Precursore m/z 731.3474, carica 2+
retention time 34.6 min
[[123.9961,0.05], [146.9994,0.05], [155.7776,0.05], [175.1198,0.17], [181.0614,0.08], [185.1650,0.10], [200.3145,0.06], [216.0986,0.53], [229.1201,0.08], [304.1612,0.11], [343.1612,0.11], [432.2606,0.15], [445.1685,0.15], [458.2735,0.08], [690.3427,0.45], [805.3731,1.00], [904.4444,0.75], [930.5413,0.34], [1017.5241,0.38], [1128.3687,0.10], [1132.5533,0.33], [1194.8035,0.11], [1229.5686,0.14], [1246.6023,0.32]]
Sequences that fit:
1) SQNDLVDEEKER 0.99
PTMs: none | Intensity explained: 82% | Bonds covered: 9 of 11 | Protein match: Protein THEMIS (THEMIS, Q8N1K5) | Location: 611-622 | Organism: Homo sapiens | Precursor neutral mass: 1460.680 Da
Ions assigned: 175.1198 is y1 | 216.0986 is b2 | 229.1201 is int(DL) | 304.1612 is y2 | 343.1612 is int(NDL) | 432.2606 is y3 | 445.1685 is b4 | 690.3427 is y5 | 805.3731 is y6 | 904.4444 is y7 | 1017.5241 is y8 | 1132.5533 is y9 | 1229.5686 is y10-17 | 1246.6023 is y10

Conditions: Organism of origin: Homo sapiens. Fragmented by HCD.